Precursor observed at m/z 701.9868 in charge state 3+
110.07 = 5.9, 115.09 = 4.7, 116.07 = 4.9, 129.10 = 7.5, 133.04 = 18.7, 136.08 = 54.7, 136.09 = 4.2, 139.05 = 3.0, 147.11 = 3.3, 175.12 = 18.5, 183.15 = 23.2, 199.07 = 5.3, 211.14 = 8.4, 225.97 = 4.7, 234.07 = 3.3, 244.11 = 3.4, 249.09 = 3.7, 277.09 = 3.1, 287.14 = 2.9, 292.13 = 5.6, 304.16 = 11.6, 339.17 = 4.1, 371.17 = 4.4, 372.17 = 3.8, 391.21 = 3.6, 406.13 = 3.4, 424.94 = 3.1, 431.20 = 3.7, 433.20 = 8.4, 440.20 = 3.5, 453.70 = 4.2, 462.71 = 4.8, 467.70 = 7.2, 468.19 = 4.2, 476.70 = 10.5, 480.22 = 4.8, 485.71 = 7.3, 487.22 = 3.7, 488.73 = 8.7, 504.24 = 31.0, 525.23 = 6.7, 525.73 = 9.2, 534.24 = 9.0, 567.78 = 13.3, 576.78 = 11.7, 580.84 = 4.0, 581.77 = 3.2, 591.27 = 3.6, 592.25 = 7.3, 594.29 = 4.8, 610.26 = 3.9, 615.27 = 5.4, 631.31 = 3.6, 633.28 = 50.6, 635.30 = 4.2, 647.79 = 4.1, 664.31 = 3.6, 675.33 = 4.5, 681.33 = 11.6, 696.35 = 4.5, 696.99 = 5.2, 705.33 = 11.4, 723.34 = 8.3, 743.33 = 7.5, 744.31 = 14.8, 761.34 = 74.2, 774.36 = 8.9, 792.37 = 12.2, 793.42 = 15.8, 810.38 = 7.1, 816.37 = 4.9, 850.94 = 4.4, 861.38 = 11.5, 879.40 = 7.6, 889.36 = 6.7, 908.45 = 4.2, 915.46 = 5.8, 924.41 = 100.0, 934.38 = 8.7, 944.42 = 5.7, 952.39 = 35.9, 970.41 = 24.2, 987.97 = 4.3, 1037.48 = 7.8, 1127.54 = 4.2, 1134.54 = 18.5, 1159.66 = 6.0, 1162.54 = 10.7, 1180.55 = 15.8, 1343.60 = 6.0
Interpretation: ESGAQHLSC[Carbamidomethyl]PLYQEAEER (99%)
Modifications: carbamidomethylation on C9 | Molecular formula: C87H134N26O33S | Theoretical neutral mass: 2102.9327 Da | Error: +2.8 ppm | Intensity explained: 73% | Backbone bonds with an ion: 13 of 17 | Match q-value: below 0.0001 | Measured neutral mass: 2102.939 Da
Fragment assignments: 110.07 (imm(H)), 133.04 (imm(C(cam))), 136.08 (imm(Y)), 175.12 (y1), 183.15 (int. PL-CO), 199.07 (b2-H2O), 211.14 (int. PL), 287.14 (y2-NH3), 292.13 (int. YQ), 304.16 (y2), 371.17 (int. C[Carbamidomethyl]PL), 372.17 (y6-H2O++), 433.20 (y3), 453.70 (y7-H2O++), 462.71 (y7++), 476.70 (b9-H2O++), 485.71 (b9++), 504.24 (y4), 525.23 (b10-H2O++), 534.24 (b10++), 567.78 (y9++), 581.77 (b11-H2O++), 592.25 (b6-H2O), 610.26 (b6), 615.27 (y5-H2O), 631.31 (int. PLYQE), 633.28 (y5), 647.79 (y10++), 705.33 (b7-H2O), 723.34 (b7), 743.33 (y6-H2O), 744.31 (y6-NH3), 761.34 (y6), 792.37 (b8-H2O), 810.38 (b8), 816.37 (y13++), 924.41 (y7), 952.39 (b9-H2O), 970.41 (b9), 1037.48 (y8), 1134.54 (y9), 1162.54 (b11-H2O), 1180.55 (b11), 1343.60 (b12)

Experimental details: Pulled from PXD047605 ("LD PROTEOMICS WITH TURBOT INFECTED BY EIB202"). Origin (species): Scophthalmus maximus. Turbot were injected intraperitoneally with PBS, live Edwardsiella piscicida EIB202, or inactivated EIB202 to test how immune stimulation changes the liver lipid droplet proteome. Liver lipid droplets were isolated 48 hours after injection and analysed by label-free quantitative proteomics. Conditions of this sample: material: liver lipid droplets; time: 48 hours post-injection; treatment: PBS injection (control). Protease used: trypsin. Instrument used: Q Exactive HF. Fragmentation used: HCD.